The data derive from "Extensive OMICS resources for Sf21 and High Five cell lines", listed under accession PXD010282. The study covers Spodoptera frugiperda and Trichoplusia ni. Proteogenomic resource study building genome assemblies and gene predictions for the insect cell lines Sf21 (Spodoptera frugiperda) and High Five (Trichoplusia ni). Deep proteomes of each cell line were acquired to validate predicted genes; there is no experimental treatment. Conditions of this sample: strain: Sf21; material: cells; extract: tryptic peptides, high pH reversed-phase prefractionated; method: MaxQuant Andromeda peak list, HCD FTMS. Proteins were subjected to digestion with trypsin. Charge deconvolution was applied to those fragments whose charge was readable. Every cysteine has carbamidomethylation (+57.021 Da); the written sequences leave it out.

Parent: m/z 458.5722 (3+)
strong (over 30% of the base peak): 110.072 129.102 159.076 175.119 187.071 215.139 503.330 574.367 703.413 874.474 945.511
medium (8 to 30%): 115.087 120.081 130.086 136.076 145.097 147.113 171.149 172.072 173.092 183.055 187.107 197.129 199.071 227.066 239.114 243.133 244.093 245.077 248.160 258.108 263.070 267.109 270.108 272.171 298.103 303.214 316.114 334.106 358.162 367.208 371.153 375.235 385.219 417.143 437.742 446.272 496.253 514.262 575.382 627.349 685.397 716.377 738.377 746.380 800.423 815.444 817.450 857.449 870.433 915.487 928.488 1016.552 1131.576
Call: LEDAAGNEASLRK (firm, 99%)
Theoretical neutral mass: 1372.6947 Da
Error: +0.1 ppm
Cleavages seen: 10 of 12
Fragment assignments: {"y1-H2O": 129.102, "y1-NH3": 130.086, "y1": 147.113, "internal AS": 159.076, "internal GN": 172.072, "internal DA": 187.071, "a2": 215.139, "internal ED-H2O": 227.066, "b2": 243.133, "internal NE": 244.093, "internal ED": 245.077, "internal DAA": 258.108, "internal EDA-H2O": 298.103, "y2": 303.214, "internal EDA": 316.114, "b3": 358.162, "y8^2": 437.742, "y4": 503.330, "y5": 574.367, "y6-H2O": 685.397, "y6": 703.413, "y7-NH3": 800.423, "y7": 817.450, "y8-NH3": 857.449, "y8": 874.474, "y9-NH3": 928.488, "y9": 945.511, "y10": 1016.552, "y11": 1131.576}